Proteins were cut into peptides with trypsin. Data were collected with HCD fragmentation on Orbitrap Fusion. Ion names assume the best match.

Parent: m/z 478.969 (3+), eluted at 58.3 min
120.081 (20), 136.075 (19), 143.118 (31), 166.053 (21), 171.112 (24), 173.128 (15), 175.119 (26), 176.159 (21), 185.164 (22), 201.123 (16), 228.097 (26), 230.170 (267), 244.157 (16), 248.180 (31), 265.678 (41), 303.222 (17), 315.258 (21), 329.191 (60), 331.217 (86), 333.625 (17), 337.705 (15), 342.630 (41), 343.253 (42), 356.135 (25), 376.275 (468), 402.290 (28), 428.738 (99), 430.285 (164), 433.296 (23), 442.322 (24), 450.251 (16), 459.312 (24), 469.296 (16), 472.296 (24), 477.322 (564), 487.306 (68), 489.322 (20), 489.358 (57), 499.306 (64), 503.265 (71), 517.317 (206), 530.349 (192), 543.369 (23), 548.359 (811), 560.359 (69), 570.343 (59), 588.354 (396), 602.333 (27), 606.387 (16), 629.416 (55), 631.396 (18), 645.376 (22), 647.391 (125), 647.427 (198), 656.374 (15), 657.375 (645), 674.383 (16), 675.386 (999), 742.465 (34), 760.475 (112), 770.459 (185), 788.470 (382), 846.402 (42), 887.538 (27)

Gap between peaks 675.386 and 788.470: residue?
A gap of 113.084 fits leucine or isoleucine (L/I), residue mass 113.084.

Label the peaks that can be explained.
- y1, 376.275
- y2, 477.322
- y3, 548.359
- y4, 647.427
- b1, 331.217
- b2, 430.285
- b3, 517.317
- b4, 588.354
- b5, 675.386
- b6, 788.470
- b7, 887.538
- y2-18, 459.312
- y3-18, 530.349
- y3-18^2+, 265.678
- y4-18, 629.416
- b3-18, 499.306
- b4-18, 570.343
- b5-18, 657.375
- b6-18, 770.459
- a1, 303.222
- a2, 402.290
- a3, 489.322
- a4, 560.359
- a5, 647.391
- a6, 760.475
- internal VA-28, 143.118
- internal VA, 171.112
- internal SL-28, 173.128
- internal SL, 201.123
- cleaved tag, 230.170

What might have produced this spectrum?
1. [+229.1629]-TVSASLVATK[+229.1629] (0.99)

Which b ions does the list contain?
b1, b2, b3, b4, b5, b6 and b7.

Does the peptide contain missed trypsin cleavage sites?
No.

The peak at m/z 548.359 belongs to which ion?
At m/z 548.359: y3, corresponding to the last 3 residues (ATK), charge 1+.

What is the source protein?
Ketimine reductase mu-crystallin (Dmel\CG4872, Q8SY58), residues 142 to 151.